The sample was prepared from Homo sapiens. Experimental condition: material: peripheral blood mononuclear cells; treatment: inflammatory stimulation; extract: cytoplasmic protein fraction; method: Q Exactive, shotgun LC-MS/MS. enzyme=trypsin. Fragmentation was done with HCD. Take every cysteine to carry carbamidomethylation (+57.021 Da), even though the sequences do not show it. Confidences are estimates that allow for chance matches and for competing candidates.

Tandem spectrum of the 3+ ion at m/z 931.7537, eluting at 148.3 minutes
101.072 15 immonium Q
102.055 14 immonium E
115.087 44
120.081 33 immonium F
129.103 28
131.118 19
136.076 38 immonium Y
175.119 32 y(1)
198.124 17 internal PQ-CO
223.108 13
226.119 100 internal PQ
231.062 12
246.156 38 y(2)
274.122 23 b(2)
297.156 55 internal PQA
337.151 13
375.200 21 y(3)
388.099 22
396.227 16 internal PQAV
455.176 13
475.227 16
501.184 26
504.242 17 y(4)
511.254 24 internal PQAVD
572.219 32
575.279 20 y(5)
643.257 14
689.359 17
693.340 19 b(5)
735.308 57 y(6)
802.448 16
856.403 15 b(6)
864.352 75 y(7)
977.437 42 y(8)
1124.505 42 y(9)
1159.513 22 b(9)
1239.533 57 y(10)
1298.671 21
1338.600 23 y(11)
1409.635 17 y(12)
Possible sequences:
1. LCQKYYSSEPQAVDFLECAEEAR (firm)
Error: -1.0 ppm
Protein match: Plasminogen activator inhibitor 2 (SERPINB2, P05120)
Residues: 144-166
Taxon: Homo sapiens
Precursor neutral mass: 2792.239 Da
Residues the ladder does not order: L1-C2, Q3-Y5, S7-E9, P10-Q11